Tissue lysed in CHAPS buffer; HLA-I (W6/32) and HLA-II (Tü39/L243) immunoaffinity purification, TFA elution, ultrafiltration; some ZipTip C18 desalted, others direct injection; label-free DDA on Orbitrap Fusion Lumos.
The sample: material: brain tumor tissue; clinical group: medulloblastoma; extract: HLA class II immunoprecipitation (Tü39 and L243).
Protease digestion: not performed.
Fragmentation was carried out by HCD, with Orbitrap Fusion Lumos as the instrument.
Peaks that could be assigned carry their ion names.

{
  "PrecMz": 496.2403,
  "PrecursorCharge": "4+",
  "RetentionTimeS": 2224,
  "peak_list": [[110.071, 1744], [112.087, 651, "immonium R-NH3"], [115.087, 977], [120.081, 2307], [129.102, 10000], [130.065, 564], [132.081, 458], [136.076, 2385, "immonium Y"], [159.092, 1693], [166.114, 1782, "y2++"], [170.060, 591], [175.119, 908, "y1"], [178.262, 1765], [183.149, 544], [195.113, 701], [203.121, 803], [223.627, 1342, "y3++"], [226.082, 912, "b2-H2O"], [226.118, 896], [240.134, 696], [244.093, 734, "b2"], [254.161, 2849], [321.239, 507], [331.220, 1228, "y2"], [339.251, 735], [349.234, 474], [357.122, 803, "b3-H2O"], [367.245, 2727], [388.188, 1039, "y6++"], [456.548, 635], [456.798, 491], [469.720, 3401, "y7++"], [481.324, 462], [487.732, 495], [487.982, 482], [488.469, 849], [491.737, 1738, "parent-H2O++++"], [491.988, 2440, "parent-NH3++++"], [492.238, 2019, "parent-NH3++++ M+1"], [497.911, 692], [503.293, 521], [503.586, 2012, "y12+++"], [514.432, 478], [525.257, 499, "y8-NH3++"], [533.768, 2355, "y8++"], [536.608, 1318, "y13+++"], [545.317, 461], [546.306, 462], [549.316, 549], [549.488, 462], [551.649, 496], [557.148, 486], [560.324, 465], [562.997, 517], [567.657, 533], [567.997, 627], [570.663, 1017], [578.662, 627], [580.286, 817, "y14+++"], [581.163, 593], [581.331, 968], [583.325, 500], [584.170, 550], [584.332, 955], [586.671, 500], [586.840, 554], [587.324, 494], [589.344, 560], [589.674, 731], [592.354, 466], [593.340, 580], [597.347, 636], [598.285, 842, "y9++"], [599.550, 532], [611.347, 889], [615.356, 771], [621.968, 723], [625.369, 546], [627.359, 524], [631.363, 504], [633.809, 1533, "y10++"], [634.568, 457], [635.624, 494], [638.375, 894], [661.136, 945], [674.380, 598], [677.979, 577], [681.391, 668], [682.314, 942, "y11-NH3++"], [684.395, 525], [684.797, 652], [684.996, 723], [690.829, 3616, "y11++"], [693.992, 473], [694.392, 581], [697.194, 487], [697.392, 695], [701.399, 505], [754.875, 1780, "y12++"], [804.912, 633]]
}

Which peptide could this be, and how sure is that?
ENMVKNAEKYAEEDRR
Confidence: confident, 99%
Also possible: n/a

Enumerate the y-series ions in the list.
y1, y2, y3, y6, y7, y8, y9, y10, y11, y12, y13 and y14.

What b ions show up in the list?
b2.

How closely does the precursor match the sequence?
The mass error is -0.1 ppm, as the calculated m/z is 496.2404.

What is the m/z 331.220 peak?
At m/z 331.220: y2, corresponding to the last 2 residues (RR), charge 1+.